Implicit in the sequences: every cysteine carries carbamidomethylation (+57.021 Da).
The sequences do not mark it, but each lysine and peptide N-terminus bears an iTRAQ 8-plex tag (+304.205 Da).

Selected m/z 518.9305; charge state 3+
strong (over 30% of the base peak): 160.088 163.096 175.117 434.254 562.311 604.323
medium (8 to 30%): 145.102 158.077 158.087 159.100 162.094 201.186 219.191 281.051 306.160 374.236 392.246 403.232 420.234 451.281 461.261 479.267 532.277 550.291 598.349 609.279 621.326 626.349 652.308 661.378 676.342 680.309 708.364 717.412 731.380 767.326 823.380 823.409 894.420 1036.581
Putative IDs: {"SPDIASASTDMR": "99%"}
Modifications: only the fixed ones | Monoisotopic mass: 1553.7662 Da | Error: +2.2 ppm | Explained intensity: 19% | Backbone bonds with an ion: 7 of 11 | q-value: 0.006 | Source protein: Cordon-bleu protein-like 1 (Cobll1, Q3UMF0) | Protein positions: 521-532 | Protein's organism: Mus musculus
Peak identities: 175.12 y1; 604.32 b3; 306.16 y2; 392.25 b1; 717.41 b4; 767.33 y7; 680.31 y6

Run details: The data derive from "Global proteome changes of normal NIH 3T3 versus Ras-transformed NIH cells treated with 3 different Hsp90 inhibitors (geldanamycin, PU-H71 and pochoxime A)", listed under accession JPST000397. Sample organism: Mus musculus. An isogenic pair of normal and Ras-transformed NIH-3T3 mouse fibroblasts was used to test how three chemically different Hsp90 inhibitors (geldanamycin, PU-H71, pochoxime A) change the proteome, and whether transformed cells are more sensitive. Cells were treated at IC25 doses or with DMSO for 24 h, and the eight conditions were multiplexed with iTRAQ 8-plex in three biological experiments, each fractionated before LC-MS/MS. The sample: material: cultured fibroblast cells; time: 24 h treatment; medium: DMEM with 10% fetal bovine serum; mixed in run: normal NIH-3T3 and Ras-transformed NIH-3T3 cells treated with vehicle (DMSO), geldanamycin, PU-H71 or pochoxime A. Cleaved with trypsin. Mass spectrometer used: TripleTOF 5600.